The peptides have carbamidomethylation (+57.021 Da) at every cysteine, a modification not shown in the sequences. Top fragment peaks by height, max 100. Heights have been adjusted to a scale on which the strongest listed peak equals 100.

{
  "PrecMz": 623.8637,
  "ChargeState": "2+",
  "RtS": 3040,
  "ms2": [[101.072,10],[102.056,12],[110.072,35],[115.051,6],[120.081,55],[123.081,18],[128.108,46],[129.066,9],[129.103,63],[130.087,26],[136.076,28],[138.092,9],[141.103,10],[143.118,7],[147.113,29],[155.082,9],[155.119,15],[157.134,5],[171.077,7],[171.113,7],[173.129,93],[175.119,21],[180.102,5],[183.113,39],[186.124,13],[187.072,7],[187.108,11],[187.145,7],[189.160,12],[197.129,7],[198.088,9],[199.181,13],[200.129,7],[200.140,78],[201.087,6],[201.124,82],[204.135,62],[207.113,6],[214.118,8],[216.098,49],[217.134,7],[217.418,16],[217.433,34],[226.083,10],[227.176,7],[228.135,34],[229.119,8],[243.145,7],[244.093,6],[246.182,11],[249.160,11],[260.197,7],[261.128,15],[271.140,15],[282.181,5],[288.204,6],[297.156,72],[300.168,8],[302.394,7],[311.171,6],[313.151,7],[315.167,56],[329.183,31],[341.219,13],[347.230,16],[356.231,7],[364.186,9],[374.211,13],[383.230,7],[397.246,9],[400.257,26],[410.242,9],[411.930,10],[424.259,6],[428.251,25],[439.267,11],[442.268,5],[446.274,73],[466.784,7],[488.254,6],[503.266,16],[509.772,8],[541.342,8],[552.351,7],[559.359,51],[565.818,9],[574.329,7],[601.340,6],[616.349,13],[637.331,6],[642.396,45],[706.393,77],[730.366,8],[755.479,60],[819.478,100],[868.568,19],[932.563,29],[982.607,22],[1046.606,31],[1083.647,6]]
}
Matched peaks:
147.11 y1+
204.14 y2+
446.27 y3+
559.36 y4+
706.39 y5+
819.48 y6+
410.24 y6++
932.56 y7+
466.78 y7++
1046.61 y8+
574.33 y9++
201.12 b2+
315.17 b3+
428.25 b4+
129.10 y1-H2O+
130.09 y1-NH3+
186.12 y2-H2O+
187.11 y2-NH3+
642.40 y5-CH4SO+
755.48 y6-CH4SO+
868.57 y7-CH4SO+
982.61 y8-CH4SO+
565.82 y9-NH3++
183.11 b2-H2O+
297.16 b3-H2O+
173.13 a2+
400.26 a4+
198.09 internal TN-H2O
199.18 internal LL-CO
200.14 internal NL-CO
216.10 internal TN
227.18 internal LL
228.14 internal NL
261.13 internal LM(ox)
300.17 internal K(gg)G
311.17 internal TNL-H2O
329.18 internal TNL
341.22 internal NLL
356.23 internal LK(gg)
374.21 internal LLM(ox)
442.27 internal TNLL
488.25 internal NLLM(ox)
503.27 internal M(ox)LK(gg)
616.35 internal LM(ox)LK(gg)
Best hit: VTNLLM(ox)LK(gg)GK, 75%; or VTNILM(ox)LK(gg)GK, 25%
These differ only by I and L, which have the same mass.

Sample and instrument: Source organism: Homo sapiens. The sample: strain: U2OS; material: cells; treatment: MG132 (proteasome inhibitor); dose: 10 µM; time: 4 h; medium: DMEM with 10% fetal bovine serum; extract: diGly (K-ε-GG) antibody enrichment; fraction: pool P2. Proteins were digested with trypsin. Run on Q Exactive, fragmented with HCD.